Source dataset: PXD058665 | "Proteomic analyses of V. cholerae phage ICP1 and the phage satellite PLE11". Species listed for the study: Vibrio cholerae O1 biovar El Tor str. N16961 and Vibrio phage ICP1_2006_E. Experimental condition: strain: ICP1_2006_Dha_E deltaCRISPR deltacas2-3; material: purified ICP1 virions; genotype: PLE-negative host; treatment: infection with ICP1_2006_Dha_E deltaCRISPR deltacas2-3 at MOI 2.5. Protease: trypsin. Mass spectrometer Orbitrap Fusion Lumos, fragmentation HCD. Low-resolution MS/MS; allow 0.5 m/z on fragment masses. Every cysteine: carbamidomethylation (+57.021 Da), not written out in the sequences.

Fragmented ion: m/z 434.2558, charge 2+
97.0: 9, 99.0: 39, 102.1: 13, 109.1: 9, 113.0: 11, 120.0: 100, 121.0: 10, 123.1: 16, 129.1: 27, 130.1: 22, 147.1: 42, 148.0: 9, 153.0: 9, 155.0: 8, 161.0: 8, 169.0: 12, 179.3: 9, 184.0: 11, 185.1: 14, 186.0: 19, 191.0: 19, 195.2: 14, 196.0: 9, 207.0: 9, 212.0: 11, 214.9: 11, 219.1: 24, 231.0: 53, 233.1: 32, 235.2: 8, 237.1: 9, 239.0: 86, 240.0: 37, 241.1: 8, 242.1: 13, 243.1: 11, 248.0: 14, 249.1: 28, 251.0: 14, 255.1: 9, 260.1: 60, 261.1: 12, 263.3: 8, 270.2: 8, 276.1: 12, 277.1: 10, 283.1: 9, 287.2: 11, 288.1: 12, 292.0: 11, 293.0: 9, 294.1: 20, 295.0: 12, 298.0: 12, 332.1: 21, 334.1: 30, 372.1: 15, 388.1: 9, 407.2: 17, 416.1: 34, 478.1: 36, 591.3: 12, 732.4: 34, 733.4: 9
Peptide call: EFLAFLK, firm
Modifications: none
Theoretical neutral mass: 866.4902 Da
Mass error: +7.9 ppm
Matched intensity: 29%
Measured neutral mass: 866.497 Da
Stretches of unproven order: E1-F2
Peak annotations: 102.1 [a1] | 120.0 [imm(F)] | 129.1 [y1-H2O] | 147.1 [y1] | 242.1 [y2-H2O] | 249.1 [a2] | 260.1 [y2] | 372.1 [b3-H2O] | 407.2 [y3] | 478.1 [y4] | 591.3 [y5]